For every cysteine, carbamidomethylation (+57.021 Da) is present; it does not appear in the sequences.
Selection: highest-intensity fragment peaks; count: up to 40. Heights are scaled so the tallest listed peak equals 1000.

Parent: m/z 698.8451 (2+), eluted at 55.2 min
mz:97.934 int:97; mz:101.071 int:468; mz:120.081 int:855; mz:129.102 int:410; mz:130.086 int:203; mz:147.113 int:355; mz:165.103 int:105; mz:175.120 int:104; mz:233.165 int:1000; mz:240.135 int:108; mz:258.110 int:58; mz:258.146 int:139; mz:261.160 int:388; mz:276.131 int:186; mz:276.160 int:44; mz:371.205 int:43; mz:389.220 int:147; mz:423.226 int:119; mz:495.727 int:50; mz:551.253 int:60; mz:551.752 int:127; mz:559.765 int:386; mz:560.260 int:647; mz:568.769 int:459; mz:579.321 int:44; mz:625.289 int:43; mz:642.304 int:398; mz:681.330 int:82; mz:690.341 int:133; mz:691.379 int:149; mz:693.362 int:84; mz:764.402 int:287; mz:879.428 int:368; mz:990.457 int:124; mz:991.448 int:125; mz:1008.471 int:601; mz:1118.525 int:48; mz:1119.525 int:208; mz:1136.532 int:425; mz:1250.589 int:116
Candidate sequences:
* LFQEDANRFEK (0.99)
Modified residues: none; Theoretical neutral mass: 1395.6783 Da; Matched intensity: 89%; Bonds covered: 10 of 10; From protein: Glucose-6-phosphate isomerase (NEMVEDRAFT_v1g189712, A7SGU1); Measured neutral mass: 1395.676 Da
Peak identities: {"233.17": "a2", "120.08": "imm F", "560.26": "y9-NH3++", "1008.47": "y8", "101.07": "imm Q", "568.77": "y9++", "1136.53": "y9", "129.10": "y1-H2O", "642.30": "y10++", "261.16": "b2", "559.77": "y9-H2O++", "879.43": "y7", "147.11": "y1", "764.40": "y6", "1119.53": "y9-NH3", "130.09": "y1-NH3", "389.22": "b3", "258.15": "y2-H2O", "690.34": "p-NH3++", "991.45": "y8-NH3", "990.46": "y8-H2O", "423.23": "y3", "1250.59": "b10", "693.36": "y5", "258.11": "internal-QE", "495.73": "y8-H2O++", "1118.53": "y9-H2O", "276.16": "y2", "579.32": "y4", "371.21": "b3-H2O"}

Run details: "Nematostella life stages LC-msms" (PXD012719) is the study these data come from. Source organism: Nematostella vectensis. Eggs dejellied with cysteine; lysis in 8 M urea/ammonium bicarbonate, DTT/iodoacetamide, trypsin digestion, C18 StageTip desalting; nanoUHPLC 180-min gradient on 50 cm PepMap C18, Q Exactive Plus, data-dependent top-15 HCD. The digestion used trypsin. Which fragmentation method? HCD.